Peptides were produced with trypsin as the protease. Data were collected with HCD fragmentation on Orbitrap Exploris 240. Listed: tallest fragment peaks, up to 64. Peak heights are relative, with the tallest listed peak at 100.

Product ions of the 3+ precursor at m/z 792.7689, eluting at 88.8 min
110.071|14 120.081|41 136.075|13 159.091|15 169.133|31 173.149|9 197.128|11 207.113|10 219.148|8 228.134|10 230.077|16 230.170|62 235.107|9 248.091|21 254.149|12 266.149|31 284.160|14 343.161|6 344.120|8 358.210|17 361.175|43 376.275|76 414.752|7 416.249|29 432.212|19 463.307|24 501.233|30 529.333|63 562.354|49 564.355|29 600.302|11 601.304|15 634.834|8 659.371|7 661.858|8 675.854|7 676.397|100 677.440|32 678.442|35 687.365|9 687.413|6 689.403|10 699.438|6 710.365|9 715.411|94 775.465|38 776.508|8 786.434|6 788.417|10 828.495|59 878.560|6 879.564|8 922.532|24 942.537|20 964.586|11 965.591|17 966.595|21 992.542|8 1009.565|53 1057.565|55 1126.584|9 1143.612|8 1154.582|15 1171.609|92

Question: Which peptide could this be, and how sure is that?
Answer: (+229.16)-WLWLNDNPVSFVNWK(+229.16) 0.99

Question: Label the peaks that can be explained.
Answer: 120.08 imm(F); 159.09 imm(W); 169.13 int. PV-CO; 197.13 int. PV; 207.11 int. SF-CO; 228.13 int. LN; 230.08 int. ND; 230.17 whole tag; 235.11 int. SF; 266.15 int. PVS-H2O; 284.16 int. PVS; 343.16 int. LND; 344.12 int. NDN; 376.28 y1; 416.25 b1; 529.33 b2; 562.35 y2; 659.37 y3-NH3; 676.40 y3; 687.41 a3; 715.41 b3; 775.47 y4; 828.50 b4; 922.53 y5; 942.54 b5; 992.54 y6-NH3; 1009.57 y6; 1057.57 b6; 1143.61 a7; 1154.58 b7-NH3; 1171.61 b7

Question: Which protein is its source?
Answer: Macrophage mannose receptor 1 (Mrc1, Q61830), residues 1306 to 1320.

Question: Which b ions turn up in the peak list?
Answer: b1, b2, b3, b4, b5, b6 and b7.

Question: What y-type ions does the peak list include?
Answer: y1, y2, y3, y4, y5 and y6.

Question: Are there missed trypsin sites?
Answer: No, none.